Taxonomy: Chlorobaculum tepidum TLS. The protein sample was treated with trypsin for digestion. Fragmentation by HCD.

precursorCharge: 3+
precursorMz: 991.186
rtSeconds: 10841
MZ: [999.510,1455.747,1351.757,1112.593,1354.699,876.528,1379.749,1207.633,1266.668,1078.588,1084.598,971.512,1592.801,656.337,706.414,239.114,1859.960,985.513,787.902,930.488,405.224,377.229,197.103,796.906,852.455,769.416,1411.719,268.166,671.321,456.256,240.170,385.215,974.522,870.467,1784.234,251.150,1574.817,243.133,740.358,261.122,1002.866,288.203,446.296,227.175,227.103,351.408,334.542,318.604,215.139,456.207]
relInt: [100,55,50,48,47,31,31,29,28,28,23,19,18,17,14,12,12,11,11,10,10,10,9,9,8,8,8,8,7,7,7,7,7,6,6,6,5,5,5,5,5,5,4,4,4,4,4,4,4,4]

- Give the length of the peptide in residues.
  A total of 26 residues.

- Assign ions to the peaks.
  b9 at 999.510, y12 at 1455.747, a13 at 1351.757, b10 at 1112.593, y11 at 1354.699, y7 at 876.528, b13 at 1379.749, y10 at 1207.633, b12 at 1266.668, y9 at 1078.588, a10 at 1084.598, a9 at 971.512, y13 at 1592.801, b6 at 656.337, internal-HT at 239.114, y16 at 1859.960, precursor-NH3³⁺ at 985.513, y13-H2O²⁺ at 787.902, y16²⁺ at 930.488, internal-PGIH at 405.224, b2-NH3 at 197.103, y13²⁺ at 796.906, b8-H2O at 852.455, b7 at 769.416, internal-IPG at 268.166, b4 at 456.256, b7²⁺ at 385.215, y8-NH3 at 974.522, b8 at 870.467, internal-IH at 251.150, internal-IE at 243.133, y2 at 288.203, internal-LI at 227.175, internal-LT at 215.139

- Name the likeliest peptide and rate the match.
  GRIEAELTEIPGIHTFESDTNFLIIR, probability 99%

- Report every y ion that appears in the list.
  y2, y7, y9, y10, y11, y12, y13 and y16.